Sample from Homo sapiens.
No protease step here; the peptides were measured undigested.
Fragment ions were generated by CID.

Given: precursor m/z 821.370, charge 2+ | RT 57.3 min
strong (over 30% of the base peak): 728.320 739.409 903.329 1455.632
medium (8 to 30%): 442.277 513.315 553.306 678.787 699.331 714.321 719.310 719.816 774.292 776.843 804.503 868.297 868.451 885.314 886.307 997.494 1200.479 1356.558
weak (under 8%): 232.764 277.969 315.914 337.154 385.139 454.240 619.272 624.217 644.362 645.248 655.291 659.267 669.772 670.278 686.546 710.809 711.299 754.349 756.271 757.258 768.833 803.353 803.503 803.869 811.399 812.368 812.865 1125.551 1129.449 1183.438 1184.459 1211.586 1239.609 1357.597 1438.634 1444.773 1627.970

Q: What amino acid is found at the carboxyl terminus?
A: Alanine, written A.

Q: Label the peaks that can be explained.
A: {"b4-H2O": 385.14, "y4": 442.28, "int(PEAR)": 454.24, "y5": 513.32, "int(PEARV)": 553.31, "b6": 645.25, "b12-NH3^2": 670.28, "b12^2": 678.79, "y13^2": 699.33, "b13-H2O^2": 719.31, "b13-NH3^2": 719.82, "b13^2": 728.32, "y7": 739.41, "b7-H2O": 756.27, "b7-NH3": 757.26, "b7": 774.29, "b14^2": 776.84, "parent-H2O^2": 812.37, "parent-NH3^2": 812.87, "y8": 868.45, "b8-H2O": 885.31, "b8-NH3": 886.31, "b8": 903.33, "y9": 997.49, "y10": 1125.55, "b11-NH3": 1183.44, "y11": 1239.61, "b12": 1356.56, "b13": 1455.63}

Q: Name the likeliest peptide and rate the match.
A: DESANQEEPEARVPA
Confidence: confident

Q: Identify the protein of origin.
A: Vasodilator-stimulated phosphoprotein (VASP, P50552), residues 287 to 301.

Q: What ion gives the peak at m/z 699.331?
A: m/z 699.331 is y13^2: the last 13 residues (SANQEEPEARVPA), charge 2+.

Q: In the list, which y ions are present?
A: y4, y5, y7, y8, y9, y10, y11 and y13.

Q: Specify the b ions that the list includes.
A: b6, b7, b8, b12, b13 and b14.